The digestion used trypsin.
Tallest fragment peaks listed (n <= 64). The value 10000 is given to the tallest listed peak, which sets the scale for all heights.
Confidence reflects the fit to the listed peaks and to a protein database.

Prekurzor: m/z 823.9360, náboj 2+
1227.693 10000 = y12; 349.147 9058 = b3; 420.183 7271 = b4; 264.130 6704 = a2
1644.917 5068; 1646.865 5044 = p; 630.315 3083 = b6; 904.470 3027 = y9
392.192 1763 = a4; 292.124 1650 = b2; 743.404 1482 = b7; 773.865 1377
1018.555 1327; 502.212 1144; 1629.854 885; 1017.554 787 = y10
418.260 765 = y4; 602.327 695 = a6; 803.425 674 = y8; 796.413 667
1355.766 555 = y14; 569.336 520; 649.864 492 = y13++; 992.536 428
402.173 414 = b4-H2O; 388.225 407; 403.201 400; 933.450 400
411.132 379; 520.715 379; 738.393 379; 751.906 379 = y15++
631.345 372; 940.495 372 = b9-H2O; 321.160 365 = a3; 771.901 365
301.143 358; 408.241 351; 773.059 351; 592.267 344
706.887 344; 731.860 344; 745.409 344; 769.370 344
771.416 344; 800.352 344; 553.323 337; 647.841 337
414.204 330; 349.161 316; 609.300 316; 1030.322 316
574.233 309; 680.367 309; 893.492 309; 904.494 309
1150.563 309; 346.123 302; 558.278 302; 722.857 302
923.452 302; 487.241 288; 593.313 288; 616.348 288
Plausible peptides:
#1 (+57.02)-SFGAPLITNDGVSIAK [0.90]
PTMs: carbamidomethylation on the N-terminus | Monoisotopic mass: 1645.8675 Da | Cleavages seen: 8 of 15 | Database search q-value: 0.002